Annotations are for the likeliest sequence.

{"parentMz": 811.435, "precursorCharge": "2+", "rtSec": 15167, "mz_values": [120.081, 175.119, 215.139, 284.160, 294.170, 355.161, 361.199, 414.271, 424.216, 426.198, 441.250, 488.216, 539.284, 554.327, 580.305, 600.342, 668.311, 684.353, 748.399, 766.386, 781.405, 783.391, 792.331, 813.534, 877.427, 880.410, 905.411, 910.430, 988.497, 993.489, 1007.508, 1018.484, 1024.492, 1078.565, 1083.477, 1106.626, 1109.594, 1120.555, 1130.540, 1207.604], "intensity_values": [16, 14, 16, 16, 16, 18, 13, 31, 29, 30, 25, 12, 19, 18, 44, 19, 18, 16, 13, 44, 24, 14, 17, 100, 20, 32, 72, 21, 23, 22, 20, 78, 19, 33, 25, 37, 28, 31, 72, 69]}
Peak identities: 284.160 is b3-H2O+, 424.216 is y3+, 580.305 is y5+, 766.386 is y6+, 1078.565 is y9+, 1207.604 is y10+
What it could be:
#1 STLLEALQWGVYNK (prob. 0.90)
Mods: none
Theoretical neutral mass: 1620.8512 Da
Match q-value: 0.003
Source protein: ATPase, putative (BN1205_079010, A0A125YQA3)
Location: 321-334
Protein's organism: Toxoplasma gondii
Observed mass: 1620.855 Da
Order not fixed by the main ion series: S1-L4, A6-Q8, G10-V11, Y12-K14

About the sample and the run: The study covers Homo sapiens and Toxoplasma gondii RH. Sample details: strain: RH AP2XII-1 mAID / AP2XI-2 mAID; material: infected human foreskin fibroblast cells; genotype: AP2XII-1 and AP2XI-2 conditional double knockdown (auxin-inducible degron); treatment: indole-3-acetic acid (AP2 depletion); time: 48 h; medium: DMEM with 10% fetal bovine serum. Peptides were produced with trypsin as the protease. MS/MS acquired on Q Exactive HF.